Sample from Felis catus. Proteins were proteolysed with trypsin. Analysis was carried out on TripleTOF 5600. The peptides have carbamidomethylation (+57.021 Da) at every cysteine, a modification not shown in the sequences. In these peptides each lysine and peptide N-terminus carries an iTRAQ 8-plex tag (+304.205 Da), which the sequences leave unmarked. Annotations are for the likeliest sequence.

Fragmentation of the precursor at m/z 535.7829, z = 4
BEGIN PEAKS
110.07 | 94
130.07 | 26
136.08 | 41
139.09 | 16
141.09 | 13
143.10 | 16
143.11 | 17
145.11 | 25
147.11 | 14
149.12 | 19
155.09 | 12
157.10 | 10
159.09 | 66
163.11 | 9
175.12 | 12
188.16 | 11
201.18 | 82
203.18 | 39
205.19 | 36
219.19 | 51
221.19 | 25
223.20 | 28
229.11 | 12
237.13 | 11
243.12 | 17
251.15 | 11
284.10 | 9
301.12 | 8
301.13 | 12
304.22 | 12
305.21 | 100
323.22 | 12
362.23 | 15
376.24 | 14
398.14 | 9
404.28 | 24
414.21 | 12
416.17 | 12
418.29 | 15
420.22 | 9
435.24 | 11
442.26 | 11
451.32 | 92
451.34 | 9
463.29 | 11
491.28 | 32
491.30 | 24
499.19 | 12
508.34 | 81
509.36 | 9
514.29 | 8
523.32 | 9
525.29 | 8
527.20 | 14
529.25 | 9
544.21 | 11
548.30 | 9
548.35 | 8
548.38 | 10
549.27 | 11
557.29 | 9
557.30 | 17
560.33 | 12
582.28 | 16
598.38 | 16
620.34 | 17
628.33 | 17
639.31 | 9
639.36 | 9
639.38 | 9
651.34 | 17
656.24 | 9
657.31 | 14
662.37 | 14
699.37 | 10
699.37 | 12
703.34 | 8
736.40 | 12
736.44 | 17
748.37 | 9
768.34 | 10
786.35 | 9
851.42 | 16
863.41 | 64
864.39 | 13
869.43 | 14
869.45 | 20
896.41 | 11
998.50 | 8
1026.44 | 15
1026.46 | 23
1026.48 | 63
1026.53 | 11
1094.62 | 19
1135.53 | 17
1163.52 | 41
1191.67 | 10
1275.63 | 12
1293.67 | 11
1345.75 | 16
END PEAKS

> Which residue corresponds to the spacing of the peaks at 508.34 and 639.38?
Gap of 131.04 observed, consistent with residue mass 131.04 for methionine (M).

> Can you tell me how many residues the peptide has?
Length: 12 residues.

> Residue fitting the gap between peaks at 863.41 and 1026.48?
Gap: 163.07 | Match: tyrosine (Y) | Residue mass: 163.06

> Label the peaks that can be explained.
451.32 = y1 +K, 508.34 = y2 +G, 639.38 = y3 +M, 736.44 = y4 +P, 639.36 = y8(2+), 491.30 = b1 +W, 620.34 = b2 +E, 863.41 = b4 +QD, 1026.48 = b5 +Y, 1163.52 = b6 +H, 582.28 = b6(2+), 463.29 = a1, 544.21 = internal QDYH, 110.07 = H immonium, 136.08 = Y immonium, 159.09 = W immonium, 305.21 = cleaved tag

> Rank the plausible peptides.
WEQDYHLQPMGK [99%]

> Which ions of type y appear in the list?
y1, y2, y3, y4 and y8.

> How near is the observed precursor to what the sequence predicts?
From the calculated m/z, 535.7831, an error of -0.4 ppm follows.